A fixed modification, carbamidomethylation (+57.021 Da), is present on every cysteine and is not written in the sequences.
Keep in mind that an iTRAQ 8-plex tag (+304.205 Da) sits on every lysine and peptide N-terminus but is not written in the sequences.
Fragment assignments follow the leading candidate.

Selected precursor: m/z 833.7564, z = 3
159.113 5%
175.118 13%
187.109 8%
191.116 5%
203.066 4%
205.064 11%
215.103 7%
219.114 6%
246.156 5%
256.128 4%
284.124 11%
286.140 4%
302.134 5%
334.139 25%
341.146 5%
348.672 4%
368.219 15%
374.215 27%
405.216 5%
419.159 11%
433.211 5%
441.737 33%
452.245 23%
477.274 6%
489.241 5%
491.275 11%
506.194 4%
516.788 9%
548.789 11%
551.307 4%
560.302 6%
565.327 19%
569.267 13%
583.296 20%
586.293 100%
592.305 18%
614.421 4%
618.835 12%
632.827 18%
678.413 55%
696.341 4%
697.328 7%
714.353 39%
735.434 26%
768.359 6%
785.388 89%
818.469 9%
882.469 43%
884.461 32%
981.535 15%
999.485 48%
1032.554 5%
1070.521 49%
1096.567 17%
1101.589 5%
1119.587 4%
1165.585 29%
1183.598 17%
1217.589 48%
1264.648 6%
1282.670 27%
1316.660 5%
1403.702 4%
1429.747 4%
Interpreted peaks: {"y1": 175.118, "y2": 246.156, "y3": 374.215, "y4": 489.241, "y5": 586.293, "y6": 714.353, "y7": 785.388, "y8": 884.461, "y9": 999.485, "y10": 1070.521, "y11": 1217.589, "y12": 1316.660, "y13": 1403.702, "b1": 452.245, "b2": 565.327, "b3": 678.413, "b4": 735.434, "b5": 882.469, "b6": 981.535, "b7": 1096.567, "b8": 1183.598, "b9": 1282.670, "b10": 1429.747, "y5-NH3": 569.267, "y6-H2O": 696.341, "y6-NH3": 697.328, "y6-H2O(2+)": 348.672, "y7-NH3": 768.359, "b3-CH4SO": 614.421, "b5-CH4SO": 818.469, "b8-H2O": 1165.585, "b9-H2O": 1264.648, "internal-SV-CO": 159.113, "internal-SV": 187.109, "internal-FA-CO": 191.116, "internal-DS": 203.066, "internal-GM(+15.99)": 205.064, "internal-VD": 215.103, "internal-FA": 219.114, "internal-VDS-H2O": 284.124, "internal-ADV": 286.140, "internal-VDS": 302.134, "internal-FAD": 334.139, "internal-QPD": 341.146, "internal-SVFA": 405.216, "internal-GM(+15.99)VD": 419.159, "internal-VFAD": 433.211}
Interpretation: M(+15.99)LIGM(+15.99)VDSVFADVAQPDQAR
How sure: firm
Mass error: +0.9 ppm; Matched intensity: 83%; Bonds covered: 19 of 19; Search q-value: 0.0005; Taxon: Phaeodactylum tricornutum; Residues the ladder does not order: none

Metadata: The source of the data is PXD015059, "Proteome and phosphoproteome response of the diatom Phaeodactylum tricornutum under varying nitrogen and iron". Taxon: Phaeodactylum tricornutum. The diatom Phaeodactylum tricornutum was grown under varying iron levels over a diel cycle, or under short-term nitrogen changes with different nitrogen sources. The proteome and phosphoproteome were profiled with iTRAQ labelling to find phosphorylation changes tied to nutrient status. Conditions of this sample: material: cells. Proteolysis was carried out with trypsin. MS used: LTQ Orbitrap Velos.